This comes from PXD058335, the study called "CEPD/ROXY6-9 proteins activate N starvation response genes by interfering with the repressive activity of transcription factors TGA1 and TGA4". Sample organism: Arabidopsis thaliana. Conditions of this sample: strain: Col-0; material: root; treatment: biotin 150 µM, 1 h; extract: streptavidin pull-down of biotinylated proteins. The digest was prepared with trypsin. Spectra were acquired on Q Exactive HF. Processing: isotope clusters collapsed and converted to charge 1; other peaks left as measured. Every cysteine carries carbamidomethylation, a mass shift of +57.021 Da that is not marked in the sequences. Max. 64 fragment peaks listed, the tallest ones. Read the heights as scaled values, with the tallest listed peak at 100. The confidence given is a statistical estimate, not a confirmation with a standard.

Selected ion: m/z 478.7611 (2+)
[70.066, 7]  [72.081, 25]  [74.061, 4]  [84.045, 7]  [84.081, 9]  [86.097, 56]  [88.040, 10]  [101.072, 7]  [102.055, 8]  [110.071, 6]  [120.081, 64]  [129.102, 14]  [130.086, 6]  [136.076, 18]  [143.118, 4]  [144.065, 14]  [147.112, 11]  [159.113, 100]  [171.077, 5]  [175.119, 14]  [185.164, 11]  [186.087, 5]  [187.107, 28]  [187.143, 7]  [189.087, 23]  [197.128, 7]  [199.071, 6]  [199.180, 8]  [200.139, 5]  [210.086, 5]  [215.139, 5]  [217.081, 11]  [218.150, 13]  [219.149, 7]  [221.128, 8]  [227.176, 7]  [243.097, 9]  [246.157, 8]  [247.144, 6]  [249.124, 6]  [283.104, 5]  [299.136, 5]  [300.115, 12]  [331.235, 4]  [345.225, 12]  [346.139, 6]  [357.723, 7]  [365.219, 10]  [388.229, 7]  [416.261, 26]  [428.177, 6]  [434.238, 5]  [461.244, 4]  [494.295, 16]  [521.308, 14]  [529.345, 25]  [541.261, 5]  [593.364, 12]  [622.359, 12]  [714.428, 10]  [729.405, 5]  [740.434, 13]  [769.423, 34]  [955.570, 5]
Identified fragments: y1 +R (175.119), y2 +A (246.157), y3 +V (345.225), y4 +A (416.261), y5 +L (529.345), y7 +GQ (714.428), b2 +(fo)-VD (243.097), b4 +GQ (428.177), b5 +L (541.261), V immonium (72.081), Q-NH3 immonium (84.045), L/I immonium (86.097), D immonium (88.040), Q immonium (101.072)
Putative IDs:
  (fo)-VDGQLAVAR (very likely, 90%)
PTMs: formylation on the N-terminus
Elemental formula: C40H69N13O14
Monoisotopic mass: 955.5087 Da
Share of listed intensity explained: 26%
Cleavages seen: 6 of 8
Stretches of unproven order: V1-D2, G3-Q4
Likely co-fragmented peptide: DTFVYLAK/2 at m/z 478.76, with y1 (147.112), b2 (217.081), y2 (218.150), y3 (331.235), y4 (494.295), y5 (593.364), y6 (740.434)